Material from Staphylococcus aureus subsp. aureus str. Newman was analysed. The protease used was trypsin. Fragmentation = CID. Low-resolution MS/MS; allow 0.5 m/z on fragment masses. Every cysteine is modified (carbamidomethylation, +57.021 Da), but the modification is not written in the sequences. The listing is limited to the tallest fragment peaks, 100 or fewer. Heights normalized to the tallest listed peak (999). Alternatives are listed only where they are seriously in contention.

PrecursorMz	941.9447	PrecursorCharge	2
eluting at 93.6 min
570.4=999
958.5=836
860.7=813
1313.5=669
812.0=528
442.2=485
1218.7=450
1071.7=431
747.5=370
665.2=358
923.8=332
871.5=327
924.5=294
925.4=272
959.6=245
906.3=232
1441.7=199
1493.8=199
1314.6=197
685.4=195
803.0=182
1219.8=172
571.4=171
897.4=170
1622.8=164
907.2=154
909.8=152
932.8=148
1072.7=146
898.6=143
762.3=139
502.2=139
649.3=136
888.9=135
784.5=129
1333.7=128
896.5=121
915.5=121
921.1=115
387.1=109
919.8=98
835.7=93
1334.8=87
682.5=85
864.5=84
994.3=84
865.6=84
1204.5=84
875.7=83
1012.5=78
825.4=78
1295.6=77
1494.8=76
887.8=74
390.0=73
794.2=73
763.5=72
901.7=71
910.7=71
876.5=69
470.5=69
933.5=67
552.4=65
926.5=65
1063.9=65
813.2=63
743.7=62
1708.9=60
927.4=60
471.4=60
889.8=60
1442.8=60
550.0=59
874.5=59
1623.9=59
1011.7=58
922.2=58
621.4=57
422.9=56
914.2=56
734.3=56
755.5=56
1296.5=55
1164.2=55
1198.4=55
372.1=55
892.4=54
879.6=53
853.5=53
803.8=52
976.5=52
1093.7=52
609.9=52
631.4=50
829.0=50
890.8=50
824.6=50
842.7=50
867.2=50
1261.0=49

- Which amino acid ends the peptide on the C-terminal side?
  Residue: arginine (R).

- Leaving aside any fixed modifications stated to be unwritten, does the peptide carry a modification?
  No.

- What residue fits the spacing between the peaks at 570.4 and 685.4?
  The match is aspartate (D): gap 115.0, residue mass 115.0.

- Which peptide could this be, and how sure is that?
  YPECDFISWDKPIGR (almost certain)

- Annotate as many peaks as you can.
  442.2: y4 | 570.4: y5 | 685.4: y6 | 871.5: y7 | 958.5: y8 | 1071.7: y9 | 1218.7: y10 | 609.9: y10^2 | 1333.7: y11 | 1493.8: y12 | 747.5: y12^2 | 1622.8: y13 | 812.0: y13^2 | 860.7: y14^2 | 665.2: b5 | 925.4: b7 | 1012.5: b8 | 1198.4: b9 | 1313.5: b10 | 1441.7: b11 | 1708.9: b14 | 552.4: y5-H2O | 853.5: y7-H2O | 803.0: y13-H2O^2 | 372.1: b3-H2O | 794.2: b6-H2O | 1295.6: b10-H2O | 897.4: a7 | 932.8: parent-H2O^2 | 571.4: y5+i | 926.5: b7+i | 959.6: y8+i | 1072.7: y9+i | 1219.8: y10+i | 1296.5: b10-H2O+i | 1314.6: b10+i | 1334.8: y11+i | 1442.8: b11+i | 1494.8: y12+i | 1623.9: y13+i

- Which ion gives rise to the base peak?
  m/z 570.4 = y5; the last 5 residues (KPIGR), charge 1+.